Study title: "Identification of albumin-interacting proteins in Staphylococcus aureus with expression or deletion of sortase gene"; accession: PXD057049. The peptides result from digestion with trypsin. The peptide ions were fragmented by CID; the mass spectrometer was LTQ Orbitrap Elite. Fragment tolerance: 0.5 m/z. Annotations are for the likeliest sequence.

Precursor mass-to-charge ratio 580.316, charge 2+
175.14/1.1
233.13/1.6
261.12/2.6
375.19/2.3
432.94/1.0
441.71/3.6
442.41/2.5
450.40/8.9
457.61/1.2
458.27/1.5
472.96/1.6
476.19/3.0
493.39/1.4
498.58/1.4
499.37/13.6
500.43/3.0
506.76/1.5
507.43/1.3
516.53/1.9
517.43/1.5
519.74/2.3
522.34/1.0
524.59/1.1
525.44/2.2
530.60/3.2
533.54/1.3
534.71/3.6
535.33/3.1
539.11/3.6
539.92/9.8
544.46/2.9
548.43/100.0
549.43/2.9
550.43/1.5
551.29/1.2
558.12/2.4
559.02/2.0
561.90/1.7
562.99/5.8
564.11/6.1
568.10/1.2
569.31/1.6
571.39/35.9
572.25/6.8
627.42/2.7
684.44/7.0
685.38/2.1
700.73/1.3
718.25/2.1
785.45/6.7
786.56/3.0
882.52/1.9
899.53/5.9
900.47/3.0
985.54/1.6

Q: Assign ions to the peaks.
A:
m/z 175.14: y1
m/z 442.41: y4
m/z 499.37: y5
m/z 627.42: y6
m/z 684.44: y7
m/z 785.45: y8
m/z 899.53: y9
m/z 450.40: y9++
m/z 261.12: b2
m/z 375.19: b3
m/z 476.19: b4
m/z 718.25: b7
m/z 985.54: b10
m/z 571.39: prec-H2O++
m/z 500.43: y5 isotope
m/z 685.38: y7 isotope
m/z 786.56: y8 isotope
m/z 900.47: y9 isotope

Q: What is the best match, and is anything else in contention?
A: M[+15.9949]LNTGKGPAVR
Estimated probability: 0.99

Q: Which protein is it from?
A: tRNA uridine 5-carboxymethylaminomethyl modification enzyme MnmG (mnmG, P64229), residues 81 to 91.

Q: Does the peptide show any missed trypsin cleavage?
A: 1, C-terminal to K6.

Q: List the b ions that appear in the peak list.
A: b2, b3, b4, b7 and b10.